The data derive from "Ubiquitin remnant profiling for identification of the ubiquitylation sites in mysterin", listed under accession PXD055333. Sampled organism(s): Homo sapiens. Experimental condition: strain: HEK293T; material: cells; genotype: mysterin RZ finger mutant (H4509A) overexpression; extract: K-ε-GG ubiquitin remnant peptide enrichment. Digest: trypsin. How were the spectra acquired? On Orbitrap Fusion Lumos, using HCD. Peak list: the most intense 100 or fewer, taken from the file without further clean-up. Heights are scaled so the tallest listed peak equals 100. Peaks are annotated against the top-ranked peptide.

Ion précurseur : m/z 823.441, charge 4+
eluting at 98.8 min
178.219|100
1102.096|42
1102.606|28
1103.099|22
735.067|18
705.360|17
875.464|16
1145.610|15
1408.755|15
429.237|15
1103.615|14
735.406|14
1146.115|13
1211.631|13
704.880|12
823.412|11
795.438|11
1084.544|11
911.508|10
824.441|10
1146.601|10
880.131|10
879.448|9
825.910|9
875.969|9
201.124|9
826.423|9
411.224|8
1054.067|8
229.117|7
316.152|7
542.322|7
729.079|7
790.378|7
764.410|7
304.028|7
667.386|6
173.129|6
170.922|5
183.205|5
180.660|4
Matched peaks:
| m/z | ion |
|---|---|
| 667.386 | y5 |
| 795.438 | y6 |
| 1408.755 | y13 |
| 704.880 | y13²⁺ |
| 1102.096 | y20²⁺ |
| 735.067 | y20³⁺ |
| 1145.610 | y21²⁺ |
| 879.448 | y24³⁺ |
| 201.124 | b2 |
| 429.237 | b4 |
| 542.322 | b5 |
| 411.224 | b4-H2O |
| 173.129 | a2 |
| 229.117 | int(LD) |
| 316.152 | int(SLD) |
| 735.406 | y20³⁺ iso1 |
| 1102.606 | y20²⁺ iso1 |
| 1103.099 | y20²⁺ iso2 |
| 1146.115 | y21²⁺ iso1 |
Putative IDs:
1. LSLDLLSQMSPGDLAK(+114.04)VGVSEAGLQHEILR	fairly high
Mods: a diglycine remnant of ubiquitin on K16
Formula: C142H240N40O47S
Calculated mass: 3289.7340 Da
Intensity explained: 47%
Bonds covered: 9 of 29
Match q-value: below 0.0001
Source protein: E3 ubiquitin-protein ligase LRSAM1 (LRSAM1, Q6UWE0)
Location: 595-624
Observed mass: 3289.735 Da
Order not fixed by the main ion series: L1-S2, L3-D4, S7-M9, P11-V17, G18-L24, H26-R30